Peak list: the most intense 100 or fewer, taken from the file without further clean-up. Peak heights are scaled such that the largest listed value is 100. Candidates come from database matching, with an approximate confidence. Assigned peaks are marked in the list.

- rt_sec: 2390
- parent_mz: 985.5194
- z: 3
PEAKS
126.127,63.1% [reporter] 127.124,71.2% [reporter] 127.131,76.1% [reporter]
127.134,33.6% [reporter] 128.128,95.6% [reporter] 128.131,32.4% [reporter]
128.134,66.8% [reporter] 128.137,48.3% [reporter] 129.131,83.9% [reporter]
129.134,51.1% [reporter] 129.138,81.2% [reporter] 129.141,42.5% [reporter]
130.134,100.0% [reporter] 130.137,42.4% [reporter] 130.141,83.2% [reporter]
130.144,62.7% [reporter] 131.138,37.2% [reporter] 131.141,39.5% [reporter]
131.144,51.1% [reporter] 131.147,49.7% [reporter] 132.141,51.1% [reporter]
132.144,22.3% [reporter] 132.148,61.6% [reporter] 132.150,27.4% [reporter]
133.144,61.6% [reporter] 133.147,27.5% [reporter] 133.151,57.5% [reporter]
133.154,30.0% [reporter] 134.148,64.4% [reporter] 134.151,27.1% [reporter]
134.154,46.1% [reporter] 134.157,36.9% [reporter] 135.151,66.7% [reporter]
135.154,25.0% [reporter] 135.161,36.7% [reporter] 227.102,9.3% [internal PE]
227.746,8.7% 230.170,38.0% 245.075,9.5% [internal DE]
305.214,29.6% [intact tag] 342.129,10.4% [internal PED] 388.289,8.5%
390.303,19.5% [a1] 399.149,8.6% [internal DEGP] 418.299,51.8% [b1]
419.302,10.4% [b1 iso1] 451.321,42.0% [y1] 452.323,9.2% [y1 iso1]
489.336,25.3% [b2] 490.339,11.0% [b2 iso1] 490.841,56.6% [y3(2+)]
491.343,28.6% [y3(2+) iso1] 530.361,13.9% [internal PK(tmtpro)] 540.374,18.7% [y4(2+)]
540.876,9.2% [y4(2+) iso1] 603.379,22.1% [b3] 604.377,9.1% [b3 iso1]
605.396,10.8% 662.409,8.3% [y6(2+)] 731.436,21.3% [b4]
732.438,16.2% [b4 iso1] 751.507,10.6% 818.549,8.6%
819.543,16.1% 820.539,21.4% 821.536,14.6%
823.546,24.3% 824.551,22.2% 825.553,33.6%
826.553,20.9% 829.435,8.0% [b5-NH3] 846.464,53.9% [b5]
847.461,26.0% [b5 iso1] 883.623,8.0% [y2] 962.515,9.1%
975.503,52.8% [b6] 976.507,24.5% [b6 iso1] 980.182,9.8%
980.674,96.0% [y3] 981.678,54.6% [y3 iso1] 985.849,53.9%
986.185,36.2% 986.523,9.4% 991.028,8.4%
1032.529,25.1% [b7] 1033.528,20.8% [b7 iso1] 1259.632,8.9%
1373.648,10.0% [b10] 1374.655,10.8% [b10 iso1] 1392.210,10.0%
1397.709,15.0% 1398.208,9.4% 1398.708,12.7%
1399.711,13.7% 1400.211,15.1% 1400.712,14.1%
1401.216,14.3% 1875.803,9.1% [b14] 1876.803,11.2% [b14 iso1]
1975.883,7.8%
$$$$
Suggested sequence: (tmtpro)-LANQDEGPEDEEDEVPK(tmtpro)K(tmtpro)
Confidence in the match: firm, 99%
PTMs: a TMTpro tag on the N-terminus, a TMTpro tag on K17 and a TMTpro tag on K18
Elemental formula: C108[13C]21H207N25[15N]6O46
Monoisotopic mass: 2953.5338 Da
Explained intensity: 85%
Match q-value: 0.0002
Source protein: Coiled-coil and C2 domain-containing protein 1A (CC2D1A, Q6P1N0)
Residues: 435-452
Taxon: Homo sapiens
Stretches of unproven order: P8-D10, D13-E14

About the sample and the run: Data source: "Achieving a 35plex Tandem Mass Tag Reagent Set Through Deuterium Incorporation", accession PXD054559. The analysed material came from Homo sapiens. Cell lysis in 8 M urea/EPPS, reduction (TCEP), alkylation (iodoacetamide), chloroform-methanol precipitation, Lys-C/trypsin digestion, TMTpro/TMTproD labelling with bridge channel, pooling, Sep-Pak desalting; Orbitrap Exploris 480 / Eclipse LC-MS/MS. Protease for the digest: trypsin. MS/MS fragmentation: HCD.